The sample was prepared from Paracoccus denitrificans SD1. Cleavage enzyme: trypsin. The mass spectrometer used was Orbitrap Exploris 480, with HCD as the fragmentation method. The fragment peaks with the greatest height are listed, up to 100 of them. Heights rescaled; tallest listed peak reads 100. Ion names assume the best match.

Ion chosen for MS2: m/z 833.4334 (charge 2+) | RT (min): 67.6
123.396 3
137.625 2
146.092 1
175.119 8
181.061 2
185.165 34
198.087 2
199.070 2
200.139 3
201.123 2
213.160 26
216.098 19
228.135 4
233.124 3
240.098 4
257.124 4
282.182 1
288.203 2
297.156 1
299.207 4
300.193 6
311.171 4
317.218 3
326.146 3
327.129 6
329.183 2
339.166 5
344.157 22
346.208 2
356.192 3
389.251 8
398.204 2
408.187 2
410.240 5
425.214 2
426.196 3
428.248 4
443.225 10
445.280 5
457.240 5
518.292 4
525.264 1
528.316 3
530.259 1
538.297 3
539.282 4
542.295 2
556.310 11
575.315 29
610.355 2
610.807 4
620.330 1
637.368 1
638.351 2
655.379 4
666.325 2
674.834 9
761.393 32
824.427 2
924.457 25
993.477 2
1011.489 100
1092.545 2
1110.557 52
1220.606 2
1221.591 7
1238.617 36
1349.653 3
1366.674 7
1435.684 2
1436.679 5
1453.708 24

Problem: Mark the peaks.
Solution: 175.119: y(1); 288.203: y(2); 389.251: y(3); 518.292: y(4); 575.315: y(5); 761.393: y(6); 924.457: y(7); 1011.489: y(8); 1110.557: y(9); 1238.617: y(10); 1366.674: y(11); 1453.708: y(12); 213.160: b(2); 300.193: b(3); 428.248: b(4); 556.310: b(5); 655.379: b(6); 993.477: y(8)-18; 1092.545: y(9)-18; 1220.606: y(10)-18; 1221.591: y(10)-17; 610.807: y(10)-18^2+; 1349.653: y(11)-17; 674.834: y(11)-18^2+; 1435.684: y(12)-18; 1436.679: y(12)-17; 282.182: b(3)-18; 410.240: b(4)-18; 538.297: b(5)-18; 539.282: b(5)-17; 637.368: b(6)-18; 638.351: b(6)-17; 185.165: a(2); 528.316: a(5); 824.427: precursor-18^2+; 198.087: internal SQ-18; 200.139: internal QV-28; 201.123: internal LS; 216.098: internal SQ; 228.135: internal QV; 257.124: internal QQ; 311.171: internal LSQ-18; 326.146: internal SQQ-18; 329.183: internal LSQ; 344.157: internal SQQ; 356.192: internal QQV; 443.225: internal SQQV; 457.240: internal LSQQ

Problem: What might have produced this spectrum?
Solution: VLSQQVSYWGETLR
Match confidence: firm
Not ruled out: -

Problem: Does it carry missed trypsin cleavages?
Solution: Zero.

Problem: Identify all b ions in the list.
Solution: b2, b3, b4, b5 and b6.